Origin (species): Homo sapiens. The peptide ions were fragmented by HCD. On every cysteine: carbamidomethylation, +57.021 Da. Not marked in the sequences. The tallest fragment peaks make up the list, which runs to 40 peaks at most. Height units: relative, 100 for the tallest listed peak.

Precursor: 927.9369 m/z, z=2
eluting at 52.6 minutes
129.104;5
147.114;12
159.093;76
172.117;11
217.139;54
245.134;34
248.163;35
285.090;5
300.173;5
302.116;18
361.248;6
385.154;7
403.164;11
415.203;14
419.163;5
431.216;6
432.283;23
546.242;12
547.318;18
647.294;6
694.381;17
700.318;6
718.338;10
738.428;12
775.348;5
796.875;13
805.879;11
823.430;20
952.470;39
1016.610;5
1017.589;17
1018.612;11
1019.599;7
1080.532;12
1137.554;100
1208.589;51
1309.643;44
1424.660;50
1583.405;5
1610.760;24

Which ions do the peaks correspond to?
147.114 [y1], 248.163 [y2], 361.248 [y3], 432.283 [y4], 547.318 [y5], 694.381 [y6], 823.430 [y7], 952.470 [y8], 1080.532 [y9], 1137.554 [y10], 1208.589 [y11], 1309.643 [y12], 1424.660 [y13], 1610.760 [y14], 805.879 [y14(2+)], 245.134 [b2], 431.216 [b3], 546.242 [b4], 647.294 [b5], 718.338 [b6], 775.348 [b7], 129.104 [y1-18], 796.875 [y14-18(2+)], 700.318 [b6-18], 217.139 [a2], 300.173 [internal LW], 302.116 [internal WD], 385.154 [internal WDT-18], 403.164 [internal WDT], 415.203 [internal LWD], 159.093 [imm(W)]

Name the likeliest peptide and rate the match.
MLWDTAGQEEFDAITK - 99%

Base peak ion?
The signal at m/z 1137.554 corresponds to y10, namely the last 10 residues (GQEEFDAITK), charge 1+.

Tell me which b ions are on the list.
b2, b3, b4, b5, b6 and b7.

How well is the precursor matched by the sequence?
The theoretical value, m/z 927.9326, yields a relative error of +4.7 ppm.

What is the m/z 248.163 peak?
What appears at m/z 248.163 is y2, namely the last 2 residues (TK), charge 1+.